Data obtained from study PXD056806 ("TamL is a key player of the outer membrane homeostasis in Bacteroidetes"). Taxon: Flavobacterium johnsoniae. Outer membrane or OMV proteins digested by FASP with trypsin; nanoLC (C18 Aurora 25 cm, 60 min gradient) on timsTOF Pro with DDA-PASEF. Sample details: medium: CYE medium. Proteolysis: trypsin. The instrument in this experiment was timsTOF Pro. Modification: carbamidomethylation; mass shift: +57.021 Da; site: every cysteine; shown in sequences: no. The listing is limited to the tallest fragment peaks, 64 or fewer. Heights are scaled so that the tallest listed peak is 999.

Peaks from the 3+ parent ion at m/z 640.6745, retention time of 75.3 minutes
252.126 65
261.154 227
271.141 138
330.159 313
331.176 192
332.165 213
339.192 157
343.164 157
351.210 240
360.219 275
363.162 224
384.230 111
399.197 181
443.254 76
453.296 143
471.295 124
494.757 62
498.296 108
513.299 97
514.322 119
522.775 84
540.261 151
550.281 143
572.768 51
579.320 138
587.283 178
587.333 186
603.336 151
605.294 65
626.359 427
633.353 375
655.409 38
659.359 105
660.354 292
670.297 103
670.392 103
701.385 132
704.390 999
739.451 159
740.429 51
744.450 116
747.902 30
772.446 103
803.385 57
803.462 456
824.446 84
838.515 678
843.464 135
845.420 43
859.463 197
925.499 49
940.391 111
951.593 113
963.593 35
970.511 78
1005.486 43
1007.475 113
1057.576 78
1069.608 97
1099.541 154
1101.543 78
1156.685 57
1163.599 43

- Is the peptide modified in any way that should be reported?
  No, nothing to report.

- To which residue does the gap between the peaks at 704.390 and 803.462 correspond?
  The spacing comes out at 99.072. That corresponds to valine (V), residue mass 99.068.

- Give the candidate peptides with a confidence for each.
  - QAALFAGLSEEVAATTVNK (0.99)

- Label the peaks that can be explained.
  y2	261.154
b3	271.141
y3	360.219
b4	384.230
y4-H2O	443.254
y6	633.353
b7	659.359
y7	704.390
b8	772.446
y8	803.462
b9	859.463
b10-H2O	970.511
b11-H2O	1099.541

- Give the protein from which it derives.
  acetyl-CoA C-acetyltransferase (BKM63_22260, A0A1J7CIY0), residues 69 to 87 (not unique: other genes encoding it, 1).